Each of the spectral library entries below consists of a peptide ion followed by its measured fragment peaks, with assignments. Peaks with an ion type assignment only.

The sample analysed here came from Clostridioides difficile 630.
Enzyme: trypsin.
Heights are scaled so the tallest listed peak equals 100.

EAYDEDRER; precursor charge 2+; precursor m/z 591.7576
343.6644 -> I=2 [y5-H2O^2]
352.6699 -> I=8 [y5^2]
442.2529 -> I=2 [y3-H2O]
460.2638 -> I=11 [y3]
461.1675 -> I=3 [b4-H2O]
491.7162 -> I=2 [y7^2]
523.1675 -> I=3 [int YDED]
527.2352 -> I=9 [y8^2]
530.2223 -> I=2 [int EDRE]
557.2809 -> I=2 [y4-H2O]
558.2659 -> I=2 [y4-NH3]
575.2914 -> I=2 [y4]
582.7520 -> I=100 [precursor-H2O^2]
608.2255 -> I=1 [b5]
686.3221 -> I=7 [y5-H2O]
687.3030 -> I=3 [y5-NH3]
704.3346 -> I=4 [y5]
705.2389 -> I=2 [b6-H2O]
723.2488 -> I=8 [b6]
802.3378 -> I=7 [y6-NH3]
861.3420 -> I=9 [b7-H2O]
879.3512 -> I=8 [b7]
980.4011 -> I=5 [a8]
990.3846 -> I=46 [b8-H2O]
1008.3952 -> I=53 [b8]
Confidence: very high, 99%

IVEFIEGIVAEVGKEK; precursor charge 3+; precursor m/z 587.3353
372.1924 -> I=2 [int EFI-H2O]
390.2006 -> I=1 [int EFI]
414.2354 -> I=1 [int EVGK]
461.2725 -> I=3 [y4]
515.2989 -> I=1 [y10^2]
542.3338 -> I=1 [y5-H2O]
560.3412 -> I=7 [y5]
579.8190 -> I=2 [y11^2]
580.3250 -> I=2 [y11^2 M+1]
689.3832 -> I=10 [y6]
760.4209 -> I=43 [y7]
859.4890 -> I=67 [y8]
1029.5935 -> I=57 [y10]
1140.6218 -> I=16 [y11-H2O]
1158.6405 -> I=34 [y11]
1271.7229 -> I=8 [y12]
1418.7915 -> I=22 [y13]
1529.8201 -> I=60 [y14-H2O]
1547.8322 -> I=100 [y14]
1646.9012 -> I=19 [y15]
Confidence: very high, 99%

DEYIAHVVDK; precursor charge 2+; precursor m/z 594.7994
407.2396 -> I=2 [int AHVV]
408.1400 -> I=15 [b3]
451.2296 -> I=2 [int HVVD]
460.2769 -> I=3 [y4]
472.7645 -> I=9 [y8^2]
521.2250 -> I=2 [b4]
528.2809 -> I=3 [y9-H2O^2]
537.2854 -> I=4 [y9^2]
579.3202 -> I=2 [y5-H2O]
597.3358 -> I=10 [y5]
650.3635 -> I=8 [y6-H2O]
668.3726 -> I=100 [y6]
781.4574 -> I=61 [y7]
828.3868 -> I=18 [b7]
927.4563 -> I=20 [b8]
944.5186 -> I=68 [y8]
1042.4792 -> I=38 [b9]
Confidence: very high, 99%